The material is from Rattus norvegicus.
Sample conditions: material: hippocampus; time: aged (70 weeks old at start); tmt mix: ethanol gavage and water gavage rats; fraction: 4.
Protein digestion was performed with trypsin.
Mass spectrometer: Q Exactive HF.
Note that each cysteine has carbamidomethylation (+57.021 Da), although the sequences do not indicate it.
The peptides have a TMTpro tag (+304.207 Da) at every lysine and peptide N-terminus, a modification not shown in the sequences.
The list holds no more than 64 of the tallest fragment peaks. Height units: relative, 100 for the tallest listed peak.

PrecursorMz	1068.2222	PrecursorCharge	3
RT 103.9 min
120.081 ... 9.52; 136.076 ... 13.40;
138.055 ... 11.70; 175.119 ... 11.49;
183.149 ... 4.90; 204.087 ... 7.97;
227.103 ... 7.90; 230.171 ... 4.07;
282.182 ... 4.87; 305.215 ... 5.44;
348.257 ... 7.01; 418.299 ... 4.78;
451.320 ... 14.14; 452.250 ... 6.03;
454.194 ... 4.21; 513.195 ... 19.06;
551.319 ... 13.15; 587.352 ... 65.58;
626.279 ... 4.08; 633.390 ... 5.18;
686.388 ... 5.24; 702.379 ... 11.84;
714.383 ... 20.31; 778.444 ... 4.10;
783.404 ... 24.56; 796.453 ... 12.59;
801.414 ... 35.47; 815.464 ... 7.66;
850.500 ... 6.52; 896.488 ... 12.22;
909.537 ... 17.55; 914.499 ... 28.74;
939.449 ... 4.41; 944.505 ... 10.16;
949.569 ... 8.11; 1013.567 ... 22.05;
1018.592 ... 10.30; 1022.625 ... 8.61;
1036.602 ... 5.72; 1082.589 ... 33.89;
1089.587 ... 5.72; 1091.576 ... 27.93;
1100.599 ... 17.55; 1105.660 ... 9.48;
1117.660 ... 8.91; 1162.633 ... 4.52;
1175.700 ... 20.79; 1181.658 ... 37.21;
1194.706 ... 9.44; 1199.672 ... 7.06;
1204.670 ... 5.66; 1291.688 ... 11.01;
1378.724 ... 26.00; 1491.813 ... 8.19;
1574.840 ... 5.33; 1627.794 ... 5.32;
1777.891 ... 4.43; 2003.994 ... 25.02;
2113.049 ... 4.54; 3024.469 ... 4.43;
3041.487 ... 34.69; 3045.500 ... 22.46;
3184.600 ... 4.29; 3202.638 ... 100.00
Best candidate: M[Oxidation]VYSLVSVPEGNDISSIFELDPTTLR (99%)
Elemental formula: C136[13C]7H229N31[15N]2O47S
Monoisotopic mass: 3201.6440 Da
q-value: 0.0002
Source protein: Inositol 1,4,5-trisphosphate-gated calcium channel ITPR1 (Itpr1, P29994)
Position in protein: 351-376
Organism: Rattus norvegicus
Residues whose order the peaks leave open: P9-E10, G11-D13, S16-I17, P22-L25
Fragment annotation: Imm-F 120.08 | Imm-Y 136.08 | y1+ 175.12 | int PE 227.10 | cleaved tag 305.22 | b1+ 452.25 | int PEGND 513.20 | b2+ 551.32 | y5+ 587.35 | int PEGNDI 626.28 | a3+ 686.39 | y6+ 702.38 | b3+ 714.38 | b4-H2O+ 783.40 | b4+ 801.41 | y7+ 815.46 | b5-CH4SO+ 850.50 | b5-H2O+ 896.49 | b5+ 914.50 | y8+ 944.51 | b6-CH4SO+ 949.57 | b6+ 1013.57 | b7-CH4SO+ 1036.60 | b7-H2O+ 1082.59 | y9+ 1091.58 | b7+ 1100.60 | b8-H2O+ 1181.66 | b8+ 1199.67 | y11+ 1291.69 | y12+ 1378.72 | y13+ 1491.81 | y16+ 1777.89 | y18+ 2003.99 | prec+ 3202.64